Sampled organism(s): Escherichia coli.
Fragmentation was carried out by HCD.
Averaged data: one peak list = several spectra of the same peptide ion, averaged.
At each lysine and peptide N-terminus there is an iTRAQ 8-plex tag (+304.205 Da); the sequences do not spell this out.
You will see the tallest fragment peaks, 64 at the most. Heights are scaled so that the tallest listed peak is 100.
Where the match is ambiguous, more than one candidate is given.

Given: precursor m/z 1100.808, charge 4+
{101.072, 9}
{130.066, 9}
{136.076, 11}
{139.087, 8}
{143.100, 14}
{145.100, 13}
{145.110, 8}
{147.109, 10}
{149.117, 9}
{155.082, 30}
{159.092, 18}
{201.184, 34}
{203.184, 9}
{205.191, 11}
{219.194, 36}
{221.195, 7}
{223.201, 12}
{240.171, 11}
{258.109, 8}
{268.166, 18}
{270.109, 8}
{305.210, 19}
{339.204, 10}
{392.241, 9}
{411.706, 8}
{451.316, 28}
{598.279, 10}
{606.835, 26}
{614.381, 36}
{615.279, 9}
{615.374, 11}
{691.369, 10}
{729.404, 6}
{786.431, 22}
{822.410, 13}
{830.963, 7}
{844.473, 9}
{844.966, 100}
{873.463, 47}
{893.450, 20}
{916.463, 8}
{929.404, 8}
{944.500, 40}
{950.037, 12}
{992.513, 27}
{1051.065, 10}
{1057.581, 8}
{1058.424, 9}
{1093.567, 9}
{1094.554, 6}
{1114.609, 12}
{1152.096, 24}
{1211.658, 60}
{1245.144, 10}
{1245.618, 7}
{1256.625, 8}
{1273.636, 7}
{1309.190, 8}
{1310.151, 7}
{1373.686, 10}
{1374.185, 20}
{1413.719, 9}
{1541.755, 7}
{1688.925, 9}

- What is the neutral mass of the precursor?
  (m/z − 1.00728) × 4 = 4399.203 Da.

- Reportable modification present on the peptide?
  Negative.

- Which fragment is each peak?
  y1 451.316
y2 614.381
y3 729.404
y4 786.431
y5 873.463
y6 944.500
y7 1057.581
y8 1114.609
y9 1211.658
y11 1413.719
b1 392.241
b4 691.369
b5 822.410
b6 893.450
b7 992.513
b8 1093.567
b9 1256.625
b10 1688.925
b10++ 844.966
b12++ 950.037
b14++ 1051.065
b16++ 1152.096
b17++ 1245.144
b19++ 1373.686
int. PG 155.082
int. QE 258.109
int. PGL 268.166
int. DPG 270.109
int. PGLA 339.204
imm. Q 101.072
imm. Y 136.076
imm. W 159.092
intact tag 305.210
y2 isotope 615.374
b8 isotope 1094.554
b19++ isotope 1374.185

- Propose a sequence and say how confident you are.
  SQGNMAVTYKPLSDSDWQELGASDPGLASGDYK (firm, 99%)

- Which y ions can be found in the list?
  y1, y2, y3, y4, y5, y6, y7, y8, y9 and y11.